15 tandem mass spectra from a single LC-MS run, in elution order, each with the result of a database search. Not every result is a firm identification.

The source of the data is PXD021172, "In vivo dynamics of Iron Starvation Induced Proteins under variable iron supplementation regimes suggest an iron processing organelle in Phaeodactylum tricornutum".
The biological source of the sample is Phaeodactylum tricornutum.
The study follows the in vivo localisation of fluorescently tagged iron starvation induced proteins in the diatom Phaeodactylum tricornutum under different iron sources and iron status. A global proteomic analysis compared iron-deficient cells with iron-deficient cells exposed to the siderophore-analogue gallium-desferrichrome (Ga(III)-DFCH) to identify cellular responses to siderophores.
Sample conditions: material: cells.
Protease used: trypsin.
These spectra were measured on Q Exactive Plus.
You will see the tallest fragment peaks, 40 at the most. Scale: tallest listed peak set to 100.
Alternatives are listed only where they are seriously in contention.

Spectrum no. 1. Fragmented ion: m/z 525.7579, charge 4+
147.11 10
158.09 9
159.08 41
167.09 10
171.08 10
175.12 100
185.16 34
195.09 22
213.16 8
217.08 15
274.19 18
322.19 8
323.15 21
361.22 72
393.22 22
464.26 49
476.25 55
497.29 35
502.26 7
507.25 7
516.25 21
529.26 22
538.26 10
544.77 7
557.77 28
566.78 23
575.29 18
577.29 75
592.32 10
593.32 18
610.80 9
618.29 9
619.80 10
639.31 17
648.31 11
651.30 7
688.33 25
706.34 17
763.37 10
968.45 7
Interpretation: [+57.0215]-LVGHTSQNHTYVETDSVR (confidence 0.50); else LVGH[+57.0215]TSQNHTYVETDSVR (confidence 0.15); else LVGHTSQNH[+57.0215]TYVETDSVR (confidence 0.05)
The fragments leave the site open.
Fragment annotation for the leading candidate: y1-NH3+ (158.09); internal GH-CO (167.09); y1+ (175.12); internal GH (195.09); internal TD (217.08); y2+ (274.19); y3+ (361.22); b4+ (464.26); y4+ (476.25); b9-H2O++ (507.25); b9++ (516.25); b10-H2O++ (557.77); b10++ (566.78); y5+ (577.29); b11-H2O++ (639.31); b11++ (648.31); y6-H2O+ (688.33); y6+ (706.34); b7-NH3+ (763.37); y8+ (968.45)

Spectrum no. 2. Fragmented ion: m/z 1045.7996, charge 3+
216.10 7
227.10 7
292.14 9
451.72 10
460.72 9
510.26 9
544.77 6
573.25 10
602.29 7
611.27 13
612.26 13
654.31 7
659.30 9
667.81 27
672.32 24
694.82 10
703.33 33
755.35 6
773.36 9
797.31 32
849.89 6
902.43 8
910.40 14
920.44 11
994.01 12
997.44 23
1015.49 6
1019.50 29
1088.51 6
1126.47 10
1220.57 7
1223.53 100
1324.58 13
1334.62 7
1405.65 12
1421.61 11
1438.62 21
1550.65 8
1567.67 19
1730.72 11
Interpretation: [+57.0215]-HPGSHVTFVSNNAYENTPESLGEC[+57.0215]FER (confidence 0.65); else H[+57.0215]PGSHVTFVSNNAYENTPESLGEC[+57.0215]FER (confidence 0.10)
The fragments leave the site open.
Fragment annotation for the leading candidate: internal NT (216.10); internal PE (227.10); b2+ (292.14); b8-H2O++ (451.72); b8++ (460.72); b9++ (510.26); b10-H2O++ (544.77); b5+ (573.25); b11-NH3++ (602.29); y4+ (611.27); y10++ (612.26); b6-H2O+ (654.31); b12-NH3++ (659.30); b12++ (667.81); b6+ (672.32); b13-NH3++ (694.82); b13++ (703.33); b7-H2O+ (755.35); b7+ (773.36); y6+ (797.31); b8-H2O+ (902.43); y7+ (910.40); b8+ (920.44); y8+ (997.44); b9+ (1019.50); b10-H2O+ (1088.51); y9+ (1126.47); b11+ (1220.57); y10+ (1223.53); y11+ (1324.58); b12+ (1334.62); b13+ (1405.65); y12-NH3+ (1421.61); y12+ (1438.62); y13-NH3+ (1550.65); y13+ (1567.67); y14+ (1730.72)

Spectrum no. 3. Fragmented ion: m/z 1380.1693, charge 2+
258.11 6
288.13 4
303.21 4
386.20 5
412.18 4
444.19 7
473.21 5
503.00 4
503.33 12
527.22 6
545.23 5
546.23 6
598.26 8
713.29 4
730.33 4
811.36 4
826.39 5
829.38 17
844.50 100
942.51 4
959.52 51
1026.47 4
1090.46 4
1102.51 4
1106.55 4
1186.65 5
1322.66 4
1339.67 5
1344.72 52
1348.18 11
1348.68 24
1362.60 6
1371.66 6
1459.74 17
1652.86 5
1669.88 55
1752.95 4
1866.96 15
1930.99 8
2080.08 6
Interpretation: DAAWTANVNM[+15.9949]PIDGTNIN[+0.9840]GANVSIKR (confidence 0.99)
Precursor mass error: -3.8 ppm | Stretches of unproven order: A6-V8, N9-M10, P11-I12, G14-T15, N16-I17, G19-V22, S23-I24, K25-R26
Fragment annotation: b3+ (258.11); internal WT (288.13); y2+ (303.21); internal TANV (386.20); b4+ (444.19); internal M[+15.9949]PID (473.21); y4+ (503.33); b5-H2O+ (527.22); b5+ (545.23); b6-H2O+ (598.26); b7-NH3+ (713.29); b8+ (829.38); y8+ (844.50); y9+ (959.52); b10-CH4SO+ (1026.47); b10+ (1090.46); y11+ (1186.65); y25++ (1322.66); y13+ (1344.72); p-CH4SO++ (1348.18); p-CH4SO++ isotope (1348.68); p-NH3++ (1371.66); y14+ (1459.74); y16-NH3+ (1652.86); y16+ (1669.88); y18-CH4SO+ (1866.96); y20-CH4SO+ (2080.08)

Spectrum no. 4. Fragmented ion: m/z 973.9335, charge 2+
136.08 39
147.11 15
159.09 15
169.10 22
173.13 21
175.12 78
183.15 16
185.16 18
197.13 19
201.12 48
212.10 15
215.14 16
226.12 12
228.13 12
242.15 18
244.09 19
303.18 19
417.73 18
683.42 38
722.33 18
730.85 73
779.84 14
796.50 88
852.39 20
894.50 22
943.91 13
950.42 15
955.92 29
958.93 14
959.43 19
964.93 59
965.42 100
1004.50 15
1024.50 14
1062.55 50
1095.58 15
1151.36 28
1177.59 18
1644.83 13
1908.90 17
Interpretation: NEGADYFNSDIGPQILR and a calcium ion in place of two protons (+37.947 Da), position not fixed by the fragments (confidence 0.40)
Fragment annotation: Imm-Y (136.08); y1+ (175.12); internal PQ (226.12); internal QI (242.15); b2+ (244.09); y6+ (683.42); y13-NH3++ (779.84); y7+ (796.50); y15++ (852.39); y8-NH3+ (894.50); p-H2O++ (964.93); p-NH3++ (965.42); y10-NH3+ (1095.58); b10+ (1151.36)

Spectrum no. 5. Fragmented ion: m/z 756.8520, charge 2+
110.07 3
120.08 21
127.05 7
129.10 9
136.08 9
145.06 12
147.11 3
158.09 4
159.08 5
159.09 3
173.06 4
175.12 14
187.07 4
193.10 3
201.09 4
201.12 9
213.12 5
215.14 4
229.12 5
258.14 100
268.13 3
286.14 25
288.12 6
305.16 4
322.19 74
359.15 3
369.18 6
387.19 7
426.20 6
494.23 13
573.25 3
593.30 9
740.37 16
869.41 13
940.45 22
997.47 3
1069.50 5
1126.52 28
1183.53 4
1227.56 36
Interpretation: [+57.0215]-DLTGEAEFVGDFR (confidence 0.65); else D[+57.0215]LTGEAEFVGDFR (confidence 0.25)
The fragments leave the site open.
Fragment annotation for the leading candidate: Imm-F (120.08); a1+ (145.06); y1-NH3+ (158.09); internal TG (159.08); b1+ (173.06); y1+ (175.12); internal GE (187.07); internal EA (201.09); internal LT (215.14); a2+ (258.14); b2-H2O+ (268.13); b2+ (286.14); internal TGE (288.12); y2-NH3+ (305.16); y2+ (322.19); internal TGEA (359.15); b3-H2O+ (369.18); b3+ (387.19); b4-H2O+ (426.20); y4+ (494.23); b5+ (573.25); y5+ (593.30); y6+ (740.37); y7+ (869.41); y8+ (940.45); y9+ (1069.50); y10+ (1126.52); y11+ (1227.56)

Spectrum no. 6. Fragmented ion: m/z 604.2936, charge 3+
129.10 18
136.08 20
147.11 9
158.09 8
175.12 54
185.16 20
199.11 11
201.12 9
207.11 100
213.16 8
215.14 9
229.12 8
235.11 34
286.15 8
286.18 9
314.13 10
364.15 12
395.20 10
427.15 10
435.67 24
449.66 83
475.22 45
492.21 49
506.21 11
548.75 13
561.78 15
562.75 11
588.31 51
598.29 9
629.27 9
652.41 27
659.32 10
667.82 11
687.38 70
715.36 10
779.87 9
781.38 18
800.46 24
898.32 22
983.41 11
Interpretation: SFELPDGNIIVIGNER plus a calcium ion in place of two protons (+37.947 Da), site not determined (confidence 0.90)
Fragment annotation: y1-NH3+ (158.09); y1+ (175.12); internal IV-CO (185.16); a2+ (207.11); internal IV (213.16); b2+ (235.11); y2-H2O+ (286.15); b3+ (364.15); y4+ (475.22); y5+ (588.31); p-H2O+++ (598.29); y12++ (667.82); y6+ (687.38); y13-H2O++ (715.36); y14-H2O++ (779.87); y7+ (800.46); b8+ (898.32)

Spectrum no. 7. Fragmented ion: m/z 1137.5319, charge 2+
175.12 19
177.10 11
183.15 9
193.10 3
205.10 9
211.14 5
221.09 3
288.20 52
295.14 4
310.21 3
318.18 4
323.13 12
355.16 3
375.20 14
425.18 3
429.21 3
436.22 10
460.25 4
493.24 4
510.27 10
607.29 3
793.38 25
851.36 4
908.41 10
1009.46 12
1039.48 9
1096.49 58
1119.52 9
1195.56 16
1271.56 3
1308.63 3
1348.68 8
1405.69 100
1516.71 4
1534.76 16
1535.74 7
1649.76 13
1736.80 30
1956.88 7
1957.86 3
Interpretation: GFLGYSDEPLVSTDFE[+57.0215]GDLR (confidence 0.60); else GFLGYSDEPLVSTDFEGD[+57.0215]LR (confidence 0.15)
The fragments leave the site open.
Fragment annotation for the leading candidate: y1+ (175.12); a2+ (177.10); internal PL-CO (183.15); internal GY-CO (193.10); b2+ (205.10); internal PL (211.14); internal GY (221.09); y2+ (288.20); internal PLV (310.21); b3+ (318.18); b4+ (375.20); y4+ (460.25); b6-H2O+ (607.29); y6+ (793.38); b8-H2O+ (851.36); y7+ (908.41); y8+ (1009.46); y9+ (1096.49); y10+ (1195.56); y11+ (1308.63); y12+ (1405.69); y13-H2O+ (1516.71); y13+ (1534.76); y14+ (1649.76); y15+ (1736.80); y17+ (1956.88)

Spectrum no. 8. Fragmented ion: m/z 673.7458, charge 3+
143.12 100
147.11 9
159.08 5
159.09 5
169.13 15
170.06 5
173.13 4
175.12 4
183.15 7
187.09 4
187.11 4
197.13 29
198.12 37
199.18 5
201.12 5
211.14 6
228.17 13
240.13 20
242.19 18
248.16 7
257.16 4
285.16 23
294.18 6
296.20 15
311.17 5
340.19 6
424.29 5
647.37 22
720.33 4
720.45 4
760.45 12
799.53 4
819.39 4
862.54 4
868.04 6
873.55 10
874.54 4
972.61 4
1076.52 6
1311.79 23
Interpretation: [+57.0215]-LNPVVKPLEVLLGQTITK (confidence 0.75)
Fragment annotation: a1+ (143.12); y1+ (147.11); internal PV-CO (169.13); internal PL-CO (183.15); internal PV (197.13); internal PL (211.14); internal VK (228.17); y2+ (248.16); a2+ (257.16); b2+ (285.16); internal PVV (296.20); internal NPV (311.17); internal PLE (340.19); internal PVVK (424.29); y6+ (647.37); y13++ (720.45); y7+ (760.45); y16++ (868.04); y8+ (873.55); y9+ (972.61); y12+ (1311.79)

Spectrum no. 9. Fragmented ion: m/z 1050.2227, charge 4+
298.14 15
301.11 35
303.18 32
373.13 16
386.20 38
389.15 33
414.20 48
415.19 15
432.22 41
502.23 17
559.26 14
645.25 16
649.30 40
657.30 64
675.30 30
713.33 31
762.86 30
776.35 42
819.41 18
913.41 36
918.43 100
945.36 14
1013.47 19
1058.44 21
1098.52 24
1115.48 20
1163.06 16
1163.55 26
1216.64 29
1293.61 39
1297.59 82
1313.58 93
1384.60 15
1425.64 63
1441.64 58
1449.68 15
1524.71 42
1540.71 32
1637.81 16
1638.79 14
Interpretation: no confident match

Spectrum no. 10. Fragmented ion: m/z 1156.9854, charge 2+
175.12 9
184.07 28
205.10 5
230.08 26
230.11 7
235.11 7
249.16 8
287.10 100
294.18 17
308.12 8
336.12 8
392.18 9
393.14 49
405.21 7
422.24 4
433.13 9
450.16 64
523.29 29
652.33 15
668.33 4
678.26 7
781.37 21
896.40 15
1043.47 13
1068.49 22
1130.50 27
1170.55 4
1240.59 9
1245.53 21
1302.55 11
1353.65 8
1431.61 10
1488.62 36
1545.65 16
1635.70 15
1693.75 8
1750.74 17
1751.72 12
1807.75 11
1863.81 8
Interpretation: [+57.0215]-NDYIDFGWDSFDEETQFK (confidence 0.45); else ND[+57.0215]YIDFGWDSFDEETQFK (confidence 0.25)
The fragments leave the site open.
Fragment annotation for the leading candidate: internal FG (205.10); internal TQ (230.11); internal SF (235.11); b2+ (287.10); y2+ (294.18); internal DYI (392.18); y3-NH3+ (405.21); y3+ (422.24); b3-NH3+ (433.13); b3+ (450.16); y4+ (523.29); y5+ (652.33); b5+ (678.26); y6+ (781.37); y7+ (896.40); y8+ (1043.47); y9+ (1130.50); y10+ (1245.53); y11+ (1431.61); y12+ (1488.62); y13+ (1635.70); y14+ (1750.74); y15+ (1863.81)

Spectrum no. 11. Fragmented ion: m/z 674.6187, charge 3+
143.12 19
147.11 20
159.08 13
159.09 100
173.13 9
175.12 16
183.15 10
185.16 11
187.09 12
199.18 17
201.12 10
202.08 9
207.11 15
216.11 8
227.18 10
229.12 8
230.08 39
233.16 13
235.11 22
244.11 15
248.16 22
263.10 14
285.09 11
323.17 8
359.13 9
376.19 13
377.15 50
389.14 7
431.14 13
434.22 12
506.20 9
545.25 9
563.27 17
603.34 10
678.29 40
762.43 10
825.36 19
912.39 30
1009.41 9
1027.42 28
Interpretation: NDFIDFGWDSFDEE[+57.0215]TK (confidence 0.70)
Fragment annotation: y1+ (147.11); Imm-W (159.09); internal ID-CO (201.12); a2+ (202.08); internal SF-CO (207.11); internal GW-CO (216.11); internal ID (229.12); b2+ (230.08); internal SF (235.11); internal GW (244.11); y2+ (248.16); internal DF (263.10); b3-H2O+ (359.13); internal DFI (376.19); b3+ (377.15); internal WDS (389.14); internal DEE[+57.0215] (431.14); y3+ (434.22); internal DFGW (506.20); y4-H2O+ (545.25); y4+ (563.27); y5+ (678.29); y6+ (825.36); y7+ (912.39); y8-H2O+ (1009.41); y8+ (1027.42)

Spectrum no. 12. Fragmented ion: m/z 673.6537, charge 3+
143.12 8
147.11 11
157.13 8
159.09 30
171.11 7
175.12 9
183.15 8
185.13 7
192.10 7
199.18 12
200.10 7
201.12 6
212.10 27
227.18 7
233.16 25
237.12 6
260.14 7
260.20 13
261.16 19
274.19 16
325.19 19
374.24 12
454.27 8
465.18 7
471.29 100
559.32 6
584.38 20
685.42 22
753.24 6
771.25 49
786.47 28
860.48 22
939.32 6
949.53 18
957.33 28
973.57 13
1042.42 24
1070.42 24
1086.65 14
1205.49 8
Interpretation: SGTSWDDWLYTTLPNLK and a sodium ion in place of a proton (+21.982 Da), position not fixed by the fragments (confidence 0.90)
Source protein: Flavodoxin-like domain-containing protein (PTTT1_LOCUS35102, A0A8J9X989)
Fragment annotation: y1+ (147.11); Imm-W (159.09); internal PN (212.10); y2+ (260.20); internal LPN (325.19); y3+ (374.24); y4-NH3+ (454.27); y4+ (471.29); y5+ (584.38); y6+ (685.42); b7-H2O+ (753.24); b7+ (771.25); y7+ (786.47); b8-H2O+ (939.32); y8+ (949.53); b8+ (957.33); a9+ (1042.42); b9+ (1070.42)

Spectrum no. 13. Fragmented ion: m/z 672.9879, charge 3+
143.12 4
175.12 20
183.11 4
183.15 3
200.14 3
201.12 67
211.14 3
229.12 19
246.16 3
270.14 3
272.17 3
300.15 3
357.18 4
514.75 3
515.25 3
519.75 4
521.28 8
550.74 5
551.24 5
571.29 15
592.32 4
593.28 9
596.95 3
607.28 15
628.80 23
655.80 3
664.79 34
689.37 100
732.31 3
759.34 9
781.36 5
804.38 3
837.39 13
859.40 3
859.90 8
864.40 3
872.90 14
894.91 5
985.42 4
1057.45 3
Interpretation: unassigned

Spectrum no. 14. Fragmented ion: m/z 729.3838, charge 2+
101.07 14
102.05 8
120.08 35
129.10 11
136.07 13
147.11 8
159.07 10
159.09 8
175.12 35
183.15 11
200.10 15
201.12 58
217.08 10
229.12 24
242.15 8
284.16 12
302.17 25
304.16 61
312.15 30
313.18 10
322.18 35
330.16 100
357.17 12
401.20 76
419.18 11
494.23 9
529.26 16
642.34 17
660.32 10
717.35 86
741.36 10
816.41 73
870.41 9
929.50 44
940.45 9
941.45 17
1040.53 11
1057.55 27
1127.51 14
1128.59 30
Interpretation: [+27.9949]-STIAQLVGQLDER (confidence 0.85)
Precursor mass error: +0.6 ppm | Stretches of unproven order: S1-T2, Q9-L10
Fragment annotation: Imm-Q (101.07); Imm-E (102.05); y1+ (175.12); internal AQ (200.10); internal LD-CO (201.12); b2+ (217.08); internal LD (229.12); internal QL (242.15); a3+ (302.17); y2+ (304.16); b3-H2O+ (312.15); internal IAQ (313.18); b3+ (330.16); internal QLD (357.17); b4+ (401.20); y3+ (419.18); b5+ (529.26); b6+ (642.34); y5+ (660.32); y6+ (717.35); y7+ (816.41); y8+ (929.50); y9-NH3+ (1040.53); y9+ (1057.55); y10+ (1128.59)

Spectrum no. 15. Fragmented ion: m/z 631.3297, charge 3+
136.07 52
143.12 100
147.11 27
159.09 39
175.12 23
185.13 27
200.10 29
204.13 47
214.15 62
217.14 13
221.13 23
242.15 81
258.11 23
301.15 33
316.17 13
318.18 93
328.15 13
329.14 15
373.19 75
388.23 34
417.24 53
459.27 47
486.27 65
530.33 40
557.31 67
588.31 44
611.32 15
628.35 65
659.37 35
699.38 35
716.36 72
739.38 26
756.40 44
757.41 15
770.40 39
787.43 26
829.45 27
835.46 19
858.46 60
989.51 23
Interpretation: [+57.0215]-LAMLAAAGFMAQELVNGK (confidence 0.75)
Fragment annotation: a1+ (143.12); y1+ (147.11); internal LA (185.13); internal AQ (200.10); y2+ (204.13); a2+ (214.15); b2+ (242.15); internal QE (258.11); y3-NH3+ (301.15); internal AML (316.17); y3+ (318.18); internal AQE (329.14); b3+ (373.19); y4+ (417.24); b4+ (486.27); y5+ (530.33); b5+ (557.31); b6+ (628.35); y6+ (659.37); b7+ (699.38); b8+ (756.40); y7-NH3+ (770.40); y7+ (787.43); y8+ (858.46); y9+ (989.51)